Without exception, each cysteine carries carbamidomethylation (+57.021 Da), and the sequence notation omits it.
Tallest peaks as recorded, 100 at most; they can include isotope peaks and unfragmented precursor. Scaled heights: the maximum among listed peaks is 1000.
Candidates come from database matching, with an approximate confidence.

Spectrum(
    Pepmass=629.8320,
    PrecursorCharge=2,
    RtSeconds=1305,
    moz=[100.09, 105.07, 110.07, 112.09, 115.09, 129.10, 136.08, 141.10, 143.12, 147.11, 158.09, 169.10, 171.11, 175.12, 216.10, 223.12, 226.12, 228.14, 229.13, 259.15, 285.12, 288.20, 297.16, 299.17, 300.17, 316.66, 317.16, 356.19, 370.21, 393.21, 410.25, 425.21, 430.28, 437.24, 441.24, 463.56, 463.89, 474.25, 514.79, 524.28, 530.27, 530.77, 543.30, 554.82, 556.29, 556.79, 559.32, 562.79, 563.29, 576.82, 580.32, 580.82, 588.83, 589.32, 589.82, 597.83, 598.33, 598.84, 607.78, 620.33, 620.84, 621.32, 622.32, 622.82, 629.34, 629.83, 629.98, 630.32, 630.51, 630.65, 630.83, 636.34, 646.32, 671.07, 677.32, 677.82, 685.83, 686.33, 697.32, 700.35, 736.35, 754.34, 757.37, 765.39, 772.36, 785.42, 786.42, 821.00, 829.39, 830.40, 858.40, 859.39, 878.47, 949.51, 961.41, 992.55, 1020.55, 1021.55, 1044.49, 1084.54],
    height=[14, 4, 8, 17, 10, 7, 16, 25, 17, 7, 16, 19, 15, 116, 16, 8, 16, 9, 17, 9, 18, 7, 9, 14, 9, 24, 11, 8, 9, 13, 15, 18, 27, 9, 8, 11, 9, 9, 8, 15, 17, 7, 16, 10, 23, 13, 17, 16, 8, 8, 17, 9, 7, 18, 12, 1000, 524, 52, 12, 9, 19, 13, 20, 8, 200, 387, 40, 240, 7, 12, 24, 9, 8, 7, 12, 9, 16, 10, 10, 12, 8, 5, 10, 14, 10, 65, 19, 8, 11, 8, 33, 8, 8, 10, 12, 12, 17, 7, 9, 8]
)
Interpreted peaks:
* 112.09 = imm R-NH3
* 143.12 = a2
* 158.09 = y1-NH3
* 171.11 = b2
* 175.12 = y1
* 229.13 = y2-NH3
* 300.17 = y3-NH3
* 393.21 = y7^2
* 410.25 = b4-CH4SO
* 430.28 = y4
* 474.25 = b4
* 559.32 = y5
* 597.83 = precursor-CH4SO^2
* 598.33 = precursor-CH4SO^2 M+1
* 598.84 = precursor-CH4SO^2 M+2
* 621.32 = precursor-NH3^2
* 629.83 = precursor^2
* 700.35 = b6
* 765.39 = b7-CH4SO
* 785.42 = y7
* 786.42 = y7 M+1
* 829.39 = b7
* 949.51 = b9-CH4SO
* 1020.55 = b10-CH4SO
* 1021.55 = b10-CH4SO M+1
* 1084.54 = b10
Matches: {"GLM[Oxidation]RPEEIAAR": "secure, 99%"}
Monoisotopic mass: 1257.6500 Da | Matched intensity: 65% | Cleavages seen: 5 of 10 | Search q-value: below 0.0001 | Protein match: Small ribosomal subunit protein uS5 (rpsE, Q0RRQ4) | Position in protein: 169-179 | Measured neutral mass: 1257.649 Da | Residues the ladder does not order: G1-L2, M3-R4, P5-E6, I8-A10

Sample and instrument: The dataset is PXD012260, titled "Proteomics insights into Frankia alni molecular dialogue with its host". The analysed material came from Frankia alni ACN14a. Sample details: strain: ACN14a. The proteins were cleaved with trypsin. For these measurements the instrument was Q Exactive.